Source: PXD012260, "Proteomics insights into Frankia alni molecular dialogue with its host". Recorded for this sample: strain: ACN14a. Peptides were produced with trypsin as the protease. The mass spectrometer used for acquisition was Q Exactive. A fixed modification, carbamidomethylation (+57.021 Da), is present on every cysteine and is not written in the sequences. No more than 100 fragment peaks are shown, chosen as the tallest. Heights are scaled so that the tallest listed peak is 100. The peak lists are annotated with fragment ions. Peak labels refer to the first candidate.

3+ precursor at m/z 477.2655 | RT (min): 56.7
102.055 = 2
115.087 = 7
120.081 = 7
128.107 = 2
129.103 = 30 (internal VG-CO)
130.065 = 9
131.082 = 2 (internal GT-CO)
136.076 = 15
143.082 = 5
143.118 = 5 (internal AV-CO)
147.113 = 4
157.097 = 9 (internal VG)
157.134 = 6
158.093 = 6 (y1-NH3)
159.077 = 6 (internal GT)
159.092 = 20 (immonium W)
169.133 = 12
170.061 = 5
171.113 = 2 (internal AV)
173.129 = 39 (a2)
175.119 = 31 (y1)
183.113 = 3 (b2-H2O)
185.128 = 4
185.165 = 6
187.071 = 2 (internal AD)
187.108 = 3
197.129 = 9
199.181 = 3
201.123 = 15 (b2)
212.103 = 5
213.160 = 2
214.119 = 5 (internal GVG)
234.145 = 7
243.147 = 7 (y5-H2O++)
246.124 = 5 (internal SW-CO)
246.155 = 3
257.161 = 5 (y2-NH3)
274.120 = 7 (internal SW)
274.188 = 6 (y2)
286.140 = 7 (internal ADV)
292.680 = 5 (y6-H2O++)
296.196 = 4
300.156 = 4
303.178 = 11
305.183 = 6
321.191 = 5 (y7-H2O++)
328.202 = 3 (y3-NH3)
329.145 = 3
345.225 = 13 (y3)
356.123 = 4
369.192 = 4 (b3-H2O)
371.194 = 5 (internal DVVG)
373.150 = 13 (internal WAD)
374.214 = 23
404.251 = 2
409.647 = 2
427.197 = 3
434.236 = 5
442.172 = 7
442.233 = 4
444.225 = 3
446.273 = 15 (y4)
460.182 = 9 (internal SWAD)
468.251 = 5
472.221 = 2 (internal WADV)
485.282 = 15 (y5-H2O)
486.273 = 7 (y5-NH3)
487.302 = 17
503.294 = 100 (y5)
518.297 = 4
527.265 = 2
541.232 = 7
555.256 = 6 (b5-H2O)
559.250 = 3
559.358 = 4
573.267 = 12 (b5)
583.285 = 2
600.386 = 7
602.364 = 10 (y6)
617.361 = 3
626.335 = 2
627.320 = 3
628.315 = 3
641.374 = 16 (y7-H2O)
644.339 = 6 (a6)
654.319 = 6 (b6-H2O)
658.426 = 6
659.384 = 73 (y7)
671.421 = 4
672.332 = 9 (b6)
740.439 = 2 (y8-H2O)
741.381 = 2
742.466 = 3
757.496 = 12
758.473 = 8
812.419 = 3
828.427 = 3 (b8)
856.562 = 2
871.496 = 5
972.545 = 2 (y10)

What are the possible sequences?
LSWADVVGVGTAVR (prob. 0.99)

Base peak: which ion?
m/z 503.294 corresponds to y5, i.e. the last 5 residues (GTAVR), charge 1+.

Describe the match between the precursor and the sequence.
Theoretical m/z = 477.2648, thus error = +1.5 ppm.

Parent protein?
10 kDa chaperonin (FRAAL1538, Q0RQI0), residues 67 to 80.